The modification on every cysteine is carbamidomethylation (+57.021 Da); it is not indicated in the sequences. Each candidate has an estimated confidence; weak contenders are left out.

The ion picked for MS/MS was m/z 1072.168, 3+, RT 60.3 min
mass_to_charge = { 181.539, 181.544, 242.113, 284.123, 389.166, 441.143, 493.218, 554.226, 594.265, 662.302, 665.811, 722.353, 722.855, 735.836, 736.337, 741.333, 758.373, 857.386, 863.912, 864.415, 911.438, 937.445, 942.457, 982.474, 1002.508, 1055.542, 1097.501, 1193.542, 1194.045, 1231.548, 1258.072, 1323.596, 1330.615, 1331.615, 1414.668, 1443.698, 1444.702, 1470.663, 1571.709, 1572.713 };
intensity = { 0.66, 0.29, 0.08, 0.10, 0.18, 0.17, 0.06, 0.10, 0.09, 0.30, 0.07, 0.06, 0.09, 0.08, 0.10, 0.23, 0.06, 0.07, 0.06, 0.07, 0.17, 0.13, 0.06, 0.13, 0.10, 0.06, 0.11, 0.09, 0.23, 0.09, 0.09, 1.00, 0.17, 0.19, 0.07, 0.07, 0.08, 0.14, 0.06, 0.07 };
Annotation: 242.113 -> b3-H2O, 389.166 -> b4, 493.218 -> y4, 594.265 -> y5, 662.302 -> y12++, 735.836 -> y13++, 736.337 -> y13++ isotope, 741.333 -> y6, 857.386 -> b8, 911.438 -> y8, 982.474 -> y9, 1097.501 -> y10, 1231.548 -> b11, 1323.596 -> y12, 1330.615 -> b12, 1331.615 -> b12 isotope, 1443.698 -> b13, 1444.702 -> b13 isotope, 1470.663 -> y13, 1571.709 -> y14, 1572.713 -> y14 isotope
Ranked matches: {"STAEPEEICTLVIAETFPEDAGIFTCSAR": 0.99}
Theoretical neutral mass: 3213.4846 Da | Intensity explained: 58% | Cleavages seen: 14 of 28 | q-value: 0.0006 | Measured neutral mass: 3213.482 Da

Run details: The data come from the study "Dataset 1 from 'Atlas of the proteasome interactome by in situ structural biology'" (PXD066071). Sample: Homo sapiens. Cells crosslinked with SDA and UV, streptavidin pull-down, TEV elution, digestion; peptides fractionated by size exclusion (Superdex 30) then SCX; Orbitrap Eclipse, BoxCar acquisition, optional FAIMS. Conditions of this sample: treatment: in situ SDA crosslinking with UV; fraction: SEC fraction 5. Proteolytic enzyme: trypsin. Spectrometer: Orbitrap Eclipse.